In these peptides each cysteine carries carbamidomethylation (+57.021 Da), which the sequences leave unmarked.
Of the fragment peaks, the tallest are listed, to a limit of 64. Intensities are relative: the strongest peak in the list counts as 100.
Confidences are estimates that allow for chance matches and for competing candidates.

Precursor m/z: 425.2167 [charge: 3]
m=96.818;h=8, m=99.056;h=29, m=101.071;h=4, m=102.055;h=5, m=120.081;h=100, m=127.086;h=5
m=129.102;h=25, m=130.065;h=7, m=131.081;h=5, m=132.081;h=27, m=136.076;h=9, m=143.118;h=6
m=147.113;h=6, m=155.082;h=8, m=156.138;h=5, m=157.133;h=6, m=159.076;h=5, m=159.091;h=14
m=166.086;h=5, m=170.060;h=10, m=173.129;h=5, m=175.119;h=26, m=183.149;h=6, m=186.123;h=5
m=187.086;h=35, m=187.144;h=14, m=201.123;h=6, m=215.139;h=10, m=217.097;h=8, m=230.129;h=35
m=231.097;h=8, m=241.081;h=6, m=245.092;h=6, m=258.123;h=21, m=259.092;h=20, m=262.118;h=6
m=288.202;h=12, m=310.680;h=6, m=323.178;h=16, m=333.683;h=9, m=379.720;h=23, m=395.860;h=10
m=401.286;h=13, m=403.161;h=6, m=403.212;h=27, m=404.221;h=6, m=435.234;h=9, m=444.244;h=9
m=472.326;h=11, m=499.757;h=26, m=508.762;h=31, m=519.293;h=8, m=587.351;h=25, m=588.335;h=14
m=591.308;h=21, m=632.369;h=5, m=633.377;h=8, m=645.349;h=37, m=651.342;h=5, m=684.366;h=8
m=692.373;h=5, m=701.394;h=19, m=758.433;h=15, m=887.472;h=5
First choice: AWEEIGGKPMR
Match probability: 99%
Modified residues: none | Formula: C56H88N16O16S | Share of listed intensity explained: 33% | Backbone bonds with an ion: 6 of 10 | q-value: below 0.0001 | Precursor neutral mass: 1272.628 Da
Explained peaks:
175.12  y1
403.21  y3
645.35  y6
323.18  y6++
758.43  y7
379.72  y7++
887.47  y8
444.24  y8++
508.76  y9++
258.12  b2
435.23  y8-H2O++
499.76  y9-H2O++
230.13  a2
102.06  immonium E
159.09  immonium W

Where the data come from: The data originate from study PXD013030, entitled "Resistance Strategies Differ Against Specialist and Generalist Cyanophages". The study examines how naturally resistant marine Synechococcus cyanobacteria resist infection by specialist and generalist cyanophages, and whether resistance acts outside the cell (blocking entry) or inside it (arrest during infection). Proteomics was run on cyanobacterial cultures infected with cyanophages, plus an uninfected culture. Enzymatic digestion was performed using trypsin. Mass spectrometer: Q Exactive. Fragmentation method: HCD.